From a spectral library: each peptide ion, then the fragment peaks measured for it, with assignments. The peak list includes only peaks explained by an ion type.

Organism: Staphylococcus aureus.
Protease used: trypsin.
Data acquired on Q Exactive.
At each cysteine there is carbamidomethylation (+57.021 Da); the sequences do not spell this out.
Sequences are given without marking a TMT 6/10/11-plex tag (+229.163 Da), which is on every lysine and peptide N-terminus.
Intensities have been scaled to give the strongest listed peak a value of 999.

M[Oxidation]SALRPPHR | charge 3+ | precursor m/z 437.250
110.072	293	imm. H
112.087	217	imm. R-17
157.108	48	y1-18
158.092	121	y1-17
175.119	999	y1
230.170	219	intact tag
312.177	50	y2
400.239	74	b2-64
409.230	200	y3
464.237	37	b2
488.273	46	y4-18
489.255	78	y4-17
506.283	882	y4
535.273	61	b3
584.360	165	b4-64
645.357	122	y5-17
740.461	401	b5-64
758.443	45	y6-17
787.431	62	b5-17
804.460	43	b5
837.513	89	b6-64
846.505	297	y7
916.508	104	y8-17
933.537	233	y8
1071.626	295	b8-64
Confidence: very high

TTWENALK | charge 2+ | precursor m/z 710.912
102.055	48	imm. E
159.092	36	imm. W
230.170	999	intact tag
288.134	31	internal-TW
303.223	150	a1
331.218	316	b1
376.276	716	y1
404.271	78	a2
414.255	62	b2-18
432.266	306	b2
489.360	290	y2
560.397	223	y3
590.350	115	a3
600.335	35	b3-18
618.344	146	b3
657.416	47	y4-17
674.441	340	y4
719.392	83	a4
747.387	339	b4
785.473	50	y5-18
803.483	249	y5
833.435	58	a5
861.431	301	b5
904.471	108	a6
932.467	337	b6
989.563	228	y6
1017.555	52	a7
1045.551	215	b7
1090.610	266	y7
Confidence: very high